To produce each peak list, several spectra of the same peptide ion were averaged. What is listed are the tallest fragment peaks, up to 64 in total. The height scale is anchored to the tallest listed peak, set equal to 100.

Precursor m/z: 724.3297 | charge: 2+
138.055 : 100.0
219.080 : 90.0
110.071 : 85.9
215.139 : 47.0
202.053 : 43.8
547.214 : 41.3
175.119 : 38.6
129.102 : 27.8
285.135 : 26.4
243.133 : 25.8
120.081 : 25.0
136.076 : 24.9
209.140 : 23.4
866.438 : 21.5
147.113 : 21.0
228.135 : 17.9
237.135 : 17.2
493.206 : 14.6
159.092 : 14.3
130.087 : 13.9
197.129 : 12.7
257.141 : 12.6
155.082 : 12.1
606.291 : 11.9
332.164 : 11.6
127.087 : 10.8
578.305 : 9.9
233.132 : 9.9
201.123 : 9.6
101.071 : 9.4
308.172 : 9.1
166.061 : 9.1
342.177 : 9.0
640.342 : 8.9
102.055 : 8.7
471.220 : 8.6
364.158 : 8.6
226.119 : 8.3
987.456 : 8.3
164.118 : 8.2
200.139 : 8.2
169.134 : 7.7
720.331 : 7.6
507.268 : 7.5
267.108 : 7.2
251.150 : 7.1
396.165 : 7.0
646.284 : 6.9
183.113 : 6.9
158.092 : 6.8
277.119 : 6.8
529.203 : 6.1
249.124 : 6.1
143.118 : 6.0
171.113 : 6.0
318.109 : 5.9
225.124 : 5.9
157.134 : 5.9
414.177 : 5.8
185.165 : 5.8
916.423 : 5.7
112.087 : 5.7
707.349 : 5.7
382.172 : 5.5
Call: AM(+15.99)IEAGAAAVHFED
Estimated confidence: high, 90%
Modifications: oxidation on M2
Molecular formula: C62H94N16O22S
Calculated mass: 1446.6449 Da
Matched intensity: 31%
Protein match: Isocitrate lyase (aceA, P0A9G6)
Taxon: Escherichia coli
Order not fixed by the main ion series: A1-M2, G6-A9, H11-D14
Labelled peaks: b2 at 219.080, imm(H) at 110.071, y4 at 547.214, imm(F) at 120.081, b2-CH4SO at 155.082, y12-H2O^2+ at 606.291, b3 at 332.164, AVH internal at 308.172, imm(E) at 102.055, y10 at 987.456, HFE-H2O internal at 396.165, y5 at 646.284, y4-H2O at 529.203, HFE internal at 414.177, y9 at 916.423

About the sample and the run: This one is from Escherichia coli. Ions fragmented via HCD.